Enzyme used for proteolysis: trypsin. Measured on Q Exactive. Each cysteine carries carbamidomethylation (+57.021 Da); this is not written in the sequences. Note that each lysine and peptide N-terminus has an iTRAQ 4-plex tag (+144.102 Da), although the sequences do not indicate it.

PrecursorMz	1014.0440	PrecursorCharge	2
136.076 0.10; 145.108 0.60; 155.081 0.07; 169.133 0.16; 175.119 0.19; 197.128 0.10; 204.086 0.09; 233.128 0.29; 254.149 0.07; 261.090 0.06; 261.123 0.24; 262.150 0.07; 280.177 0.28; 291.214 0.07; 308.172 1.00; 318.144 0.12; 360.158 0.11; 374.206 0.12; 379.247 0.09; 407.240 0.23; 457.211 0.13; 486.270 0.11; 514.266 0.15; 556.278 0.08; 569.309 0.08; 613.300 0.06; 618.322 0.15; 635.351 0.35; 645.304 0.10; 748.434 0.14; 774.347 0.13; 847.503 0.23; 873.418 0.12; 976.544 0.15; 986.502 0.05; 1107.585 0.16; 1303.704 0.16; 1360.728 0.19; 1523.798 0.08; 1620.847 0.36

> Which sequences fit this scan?
YVPYGPVMEVLPYLSR
Assignment confidence: secure, 99%

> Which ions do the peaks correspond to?
136.076	imm Y
145.108	intact tag
155.081	int. GP
169.133	int. VP-CO
175.119	y1
197.128	int. VP
233.128	int. PY-CO
254.149	int. GPV
261.090	int. ME
261.123	int. PY
262.150	y2
280.177	a1
308.172	b1
318.144	int. PYG
360.158	int. VME
374.206	int. LPY
379.247	a2
407.240	b2
457.211	int. PVME
514.266	int. PYGPV
556.278	int. PVMEV
618.322	y5-NH3
635.351	y5
645.304	int. PYGPVM
748.434	y6
847.503	y7
976.544	y8
1107.585	y9
1303.704	y11
1360.728	y12
1523.798	y13
1620.847	y14